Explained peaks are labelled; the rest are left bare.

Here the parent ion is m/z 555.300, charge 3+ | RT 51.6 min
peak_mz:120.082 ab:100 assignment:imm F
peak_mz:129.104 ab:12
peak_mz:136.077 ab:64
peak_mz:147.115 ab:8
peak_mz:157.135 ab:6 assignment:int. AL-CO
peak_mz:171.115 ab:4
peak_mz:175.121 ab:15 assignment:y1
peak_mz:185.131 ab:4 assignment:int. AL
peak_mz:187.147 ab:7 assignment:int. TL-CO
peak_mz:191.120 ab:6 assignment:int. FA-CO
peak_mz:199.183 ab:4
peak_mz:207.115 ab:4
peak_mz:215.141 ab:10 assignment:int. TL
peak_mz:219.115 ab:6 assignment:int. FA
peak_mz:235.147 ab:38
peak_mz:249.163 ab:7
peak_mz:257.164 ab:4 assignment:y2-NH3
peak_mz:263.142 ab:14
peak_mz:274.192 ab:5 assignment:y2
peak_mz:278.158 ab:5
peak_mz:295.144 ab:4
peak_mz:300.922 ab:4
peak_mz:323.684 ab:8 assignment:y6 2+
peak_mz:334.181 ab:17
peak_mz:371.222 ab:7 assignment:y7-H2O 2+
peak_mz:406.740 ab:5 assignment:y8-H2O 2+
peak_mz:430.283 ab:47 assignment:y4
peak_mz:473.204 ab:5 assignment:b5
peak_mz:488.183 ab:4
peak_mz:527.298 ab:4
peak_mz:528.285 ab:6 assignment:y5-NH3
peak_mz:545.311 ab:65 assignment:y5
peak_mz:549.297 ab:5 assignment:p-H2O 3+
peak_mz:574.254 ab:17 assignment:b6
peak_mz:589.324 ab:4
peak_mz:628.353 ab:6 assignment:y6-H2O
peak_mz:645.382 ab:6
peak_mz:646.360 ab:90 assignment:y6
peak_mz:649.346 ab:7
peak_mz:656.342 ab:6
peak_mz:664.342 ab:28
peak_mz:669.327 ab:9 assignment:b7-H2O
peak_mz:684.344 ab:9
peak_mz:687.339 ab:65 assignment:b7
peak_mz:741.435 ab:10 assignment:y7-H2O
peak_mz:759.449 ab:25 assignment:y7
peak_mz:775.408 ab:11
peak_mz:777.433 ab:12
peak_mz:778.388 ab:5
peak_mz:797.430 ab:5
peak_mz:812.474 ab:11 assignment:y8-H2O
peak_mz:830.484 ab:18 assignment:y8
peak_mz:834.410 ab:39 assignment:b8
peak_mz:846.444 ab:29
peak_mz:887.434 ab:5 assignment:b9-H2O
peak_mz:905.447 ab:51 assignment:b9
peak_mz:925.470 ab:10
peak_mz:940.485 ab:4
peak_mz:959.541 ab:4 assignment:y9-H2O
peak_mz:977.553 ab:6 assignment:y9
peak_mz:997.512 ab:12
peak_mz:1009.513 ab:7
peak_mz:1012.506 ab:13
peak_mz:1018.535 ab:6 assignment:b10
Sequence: KGGDDTLFALTN[+0.9840]GVVR
Certainty: high, 99%
Modified residues: deamidation on N12 | Chemical formula: C72H118N20O25 | Theoretical neutral mass: 1662.8577 Da | Share of listed intensity explained: 65%

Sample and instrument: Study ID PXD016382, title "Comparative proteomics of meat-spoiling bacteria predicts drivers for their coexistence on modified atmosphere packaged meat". Conditions of this sample: material: bacterial cells; medium: meat simulation medium; time: exponential growth phase. Protease: trypsin. Spectra from Q Exactive HF-X, fragmentation method HCD.